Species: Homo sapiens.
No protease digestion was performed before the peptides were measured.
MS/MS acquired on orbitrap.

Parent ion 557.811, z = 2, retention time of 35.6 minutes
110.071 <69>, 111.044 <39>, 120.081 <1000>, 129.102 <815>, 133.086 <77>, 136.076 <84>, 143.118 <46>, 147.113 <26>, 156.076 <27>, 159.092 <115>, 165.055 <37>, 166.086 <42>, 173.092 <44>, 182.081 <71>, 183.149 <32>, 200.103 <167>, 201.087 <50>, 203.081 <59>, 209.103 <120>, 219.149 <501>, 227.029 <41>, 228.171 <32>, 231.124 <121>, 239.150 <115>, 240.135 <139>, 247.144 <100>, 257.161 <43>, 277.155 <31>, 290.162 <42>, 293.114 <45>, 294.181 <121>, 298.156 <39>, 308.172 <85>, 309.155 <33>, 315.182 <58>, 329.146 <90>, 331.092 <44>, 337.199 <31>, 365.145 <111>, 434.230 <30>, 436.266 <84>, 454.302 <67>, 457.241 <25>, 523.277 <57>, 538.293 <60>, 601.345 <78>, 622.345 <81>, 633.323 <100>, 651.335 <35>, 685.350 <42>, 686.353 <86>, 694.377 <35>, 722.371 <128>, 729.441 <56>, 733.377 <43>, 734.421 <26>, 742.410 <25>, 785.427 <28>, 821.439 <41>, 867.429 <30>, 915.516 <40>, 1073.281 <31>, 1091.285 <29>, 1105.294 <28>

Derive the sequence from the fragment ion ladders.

Precursor at m/z 557.811 and 2+, hence neutral mass 1113.607 Da.

The y series goes from the C-terminus, and its starting value is water plus a proton (19.018):
y1 166.086: +147.068 = F
y2 294.181: +128.095 = K
y(n) 601.345: +307.164 = residues not identified by this step
y(n) 729.441: +128.096 = K
y(n) 915.516: +186.075 = W
End of the y ladder to MH+: 199.10 = a gap, perhaps A + Q

Reading from the N-terminal end, the b series starts at a proton (1.007):
b2 200.103: +199.096 = a gap, perhaps A + Q
b(n) 651.335: +451.232 = residues not identified by this step
b(n) 722.371: +71.036 = A
b(n) 821.439: +99.068 = V
Delta (MH+ - H2O - last b): 275.17 = a gap, perhaps F + K

Across the two ladders, b 651.335 to the complement of y 601.345: 137.06 = H

That gives <199.096>WKHAVKF; these steps do not settle the rest.

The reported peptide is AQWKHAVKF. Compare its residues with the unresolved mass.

- AQ: calculated 199.096, observed 199.096
Total: 1113.608 Da calculated, 1113.607 Da from the precursor.

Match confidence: 99%
Peak annotations:
* 166.086 = y1
* 294.181 = y2
* 601.345 = y5
* 729.441 = y6
* 915.516 = y7
* 200.103 = b2
* 651.335 = b5
* 722.371 = b6
* 821.439 = b7
* 277.155 = y2-17
* 633.323 = b5-18
* 694.377 = a6
* 308.172 = int(HAV)
* 337.199 = int(KHA)
* 436.266 = int(KHAV)
* 523.277 = int(WKHA)
* 110.071 = Imm-H
* 120.081 = Imm-F
* 159.092 = Imm-W